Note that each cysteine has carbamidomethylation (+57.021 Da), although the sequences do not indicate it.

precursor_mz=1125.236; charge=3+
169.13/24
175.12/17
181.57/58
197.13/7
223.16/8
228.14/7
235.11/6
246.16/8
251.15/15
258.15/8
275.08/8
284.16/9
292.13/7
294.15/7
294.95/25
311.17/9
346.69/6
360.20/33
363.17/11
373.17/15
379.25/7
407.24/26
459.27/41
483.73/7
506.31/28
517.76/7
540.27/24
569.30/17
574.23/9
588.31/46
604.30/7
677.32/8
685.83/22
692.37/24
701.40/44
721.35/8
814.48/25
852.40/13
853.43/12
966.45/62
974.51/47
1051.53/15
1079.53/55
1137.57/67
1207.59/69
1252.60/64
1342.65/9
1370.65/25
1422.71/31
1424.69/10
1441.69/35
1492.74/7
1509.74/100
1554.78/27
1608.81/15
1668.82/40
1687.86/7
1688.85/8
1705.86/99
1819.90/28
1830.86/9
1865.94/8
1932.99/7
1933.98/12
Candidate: HLGVVGECNIQYALNPVSK(ac)DYCIIEVNAR
Estimated confidence: 99%
Modified residues: acetylation on K19; Elemental formula: C147H233N41O46S2; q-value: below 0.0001; Source protein: Multifunctional protein URA2 (URA2, P07259); Residues whose order the peaks leave open: H1-L2, G3-V4, G6-E7
Interpreted peaks: 175.12 (y1+); 246.16 (y2+); 360.20 (y3+); 459.27 (y4+); 588.31 (y5+); 701.40 (y6+); 814.48 (y7+); 974.51 (y8+); 1137.57 (y9+); 569.30 (y9++); 1252.60 (y10+); 1422.71 (y11+); 1509.74 (y12+); 1608.81 (y13+); 1705.86 (y14+); 853.43 (y14++); 1819.90 (y15+); 1932.99 (y16+); 251.15 (b2+); 407.24 (b4+); 506.31 (b5+); 692.37 (b7+); 346.69 (b7++); 852.40 (b8+); 966.45 (b9+); 483.73 (b9++); 1079.53 (b10+); 540.27 (b10++); 1207.59 (b11+); 604.30 (b11++); 1370.65 (b12+); 685.83 (b12++); 1441.69 (b13+); 721.35 (b13++); 1554.78 (b14+); 1668.82 (b15+); 1687.86 (y14-H2O+); 1688.85 (y14-NH3+); 677.32 (b12-NH3++); 1933.98 (b18-H2O+); 223.16 (a2+); 379.25 (a4+); 1051.53 (a10+); 169.13 (PV-CO internal); 197.13 (PV internal); 228.14 (NI internal); 235.11 (YA internal); 258.15 (SK(ac) internal); 275.08 (CN internal); 284.16 (PVS internal); 292.13 (QY internal); 311.17 (NPV internal); 363.17 (QYA internal); 373.17 (SK(ac)D internal)

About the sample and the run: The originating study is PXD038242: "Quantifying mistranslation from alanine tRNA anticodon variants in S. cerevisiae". Sample from Saccharomyces cerevisiae. The sample: material: cells; medium: medium lacking leucine and uracil. Protease used: trypsin. MS instrument: Orbitrap Eclipse | fragmentation: HCD.